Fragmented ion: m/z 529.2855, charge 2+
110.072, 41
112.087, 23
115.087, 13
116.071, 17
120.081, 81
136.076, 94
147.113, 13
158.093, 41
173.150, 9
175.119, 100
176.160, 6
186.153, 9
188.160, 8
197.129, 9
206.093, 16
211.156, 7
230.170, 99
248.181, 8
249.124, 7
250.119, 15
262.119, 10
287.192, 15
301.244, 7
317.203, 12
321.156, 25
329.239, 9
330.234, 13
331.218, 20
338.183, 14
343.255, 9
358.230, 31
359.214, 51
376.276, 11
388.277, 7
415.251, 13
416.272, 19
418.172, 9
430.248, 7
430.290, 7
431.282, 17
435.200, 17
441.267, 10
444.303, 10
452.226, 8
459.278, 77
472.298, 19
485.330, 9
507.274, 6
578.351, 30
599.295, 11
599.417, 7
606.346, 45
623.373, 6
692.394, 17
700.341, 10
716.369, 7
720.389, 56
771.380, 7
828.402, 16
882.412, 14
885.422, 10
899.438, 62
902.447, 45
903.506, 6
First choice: [+229.1629]-GATFNYR
Estimated probability: 99%
Not ruled out: none
Modifications: a TMT 6/10/11-plex tag on the N-terminus | Formula: C45[13C]4H73N12[15N]O13 | Monoisotopic mass: 1056.5555 Da | Error: +0.9 ppm | Explained intensity: 60% | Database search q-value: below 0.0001 | From protein: leucine--tRNA ligase (LeuRS-m, Q9VZ82) | Residues: 682-688 | Organism: Drosophila melanogaster | Precursor neutral mass: 1056.556 Da | Order not fixed by the main ion series: none
What each peak is: 175.12 [y1]; 338.18 [y2]; 452.23 [y3]; 599.30 [y4]; 700.34 [y5]; 771.38 [y6]; 287.19 [b1]; 358.23 [b2]; 459.28 [b3]; 606.35 [b4]; 720.39 [b5]; 158.09 [y1-NH3]; 321.16 [y2-NH3]; 435.20 [y3-NH3]; 441.27 [b3-H2O]; 330.23 [a2]; 431.28 [a3]; 578.35 [a4]; 692.39 [a5]; 249.12 [internal TF]; 262.12 [internal FN]; 112.09 [immonium R-NH3]; 120.08 [immonium F]; 136.08 [immonium Y]; 230.17 [whole tag]

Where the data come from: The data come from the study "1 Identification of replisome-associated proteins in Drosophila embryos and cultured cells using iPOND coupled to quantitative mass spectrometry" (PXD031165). organism=Drosophila melanogaster. The enzyme used for digestion was trypsin. MS/MS fragmentation: HCD.